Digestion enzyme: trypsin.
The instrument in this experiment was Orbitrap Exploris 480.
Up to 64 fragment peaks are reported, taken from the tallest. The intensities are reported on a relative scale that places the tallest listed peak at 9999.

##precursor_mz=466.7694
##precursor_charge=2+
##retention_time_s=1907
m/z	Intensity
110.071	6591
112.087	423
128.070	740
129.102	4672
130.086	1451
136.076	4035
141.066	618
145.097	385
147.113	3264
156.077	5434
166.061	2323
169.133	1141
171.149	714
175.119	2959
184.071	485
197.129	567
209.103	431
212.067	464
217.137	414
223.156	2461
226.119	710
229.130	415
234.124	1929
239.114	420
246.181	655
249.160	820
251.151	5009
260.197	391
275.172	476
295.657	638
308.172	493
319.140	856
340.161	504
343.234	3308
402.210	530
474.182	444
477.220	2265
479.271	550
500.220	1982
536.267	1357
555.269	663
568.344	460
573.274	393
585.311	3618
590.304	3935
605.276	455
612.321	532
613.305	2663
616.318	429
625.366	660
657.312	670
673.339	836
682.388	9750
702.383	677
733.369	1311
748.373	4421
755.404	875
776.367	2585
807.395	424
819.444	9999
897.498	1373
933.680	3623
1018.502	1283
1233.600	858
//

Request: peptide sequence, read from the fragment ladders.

A precursor at m/z 466.7694 with charge 2+ means a neutral mass of 931.524 Da.

y ladder as read from the C-terminus, with water plus a proton (19.018) as the base:
y1 147.113: +128.095 = K
y2 246.181: +99.068 = V
y3 343.234: +97.053 = P
y5 568.344: +225.110 = a gap (could be P + Q, in either order)
y6 625.366: +57.022 = G
y7 682.388: +57.022 = G
y8 819.444: +137.056 = H
Remainder from the last y ion to MH+: 113.09 = L/I

b ladder as read from the N-terminus, with a proton (1.007) as the base:
b2 251.151: +250.144 = a gap (could be H + L/I, in either order)
b3 308.172: +57.021 = G
b? 590.304: +282.132 = a gap, left open
From the last b ion to the whole peptide (MH+, less water): 324.22 = a gap, left open

From these steps alone: LHGG[225.110 Da]PVK. Read L as L or I.

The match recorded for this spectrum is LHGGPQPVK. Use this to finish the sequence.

- PQ: calculated 225.111, observed 225.110
Whole peptide: calculated 931.524 Da, measured 931.524.

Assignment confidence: 0.99
Peak labels: 110.071 immonium H; 129.102 y1-H2O; 130.086 y1-NH3; 147.113 y1; 169.133 internal PV-CO; 197.129 internal PV; 223.156 a2; 226.119 internal PQ; 246.181 y2; 251.151 b2; 295.657 b6++; 308.172 b3; 340.161 internal GGPQ; 343.234 y3; 568.344 y5; 573.274 b6-NH3; 590.304 b6; 625.366 y6; 682.388 y7; 819.444 y8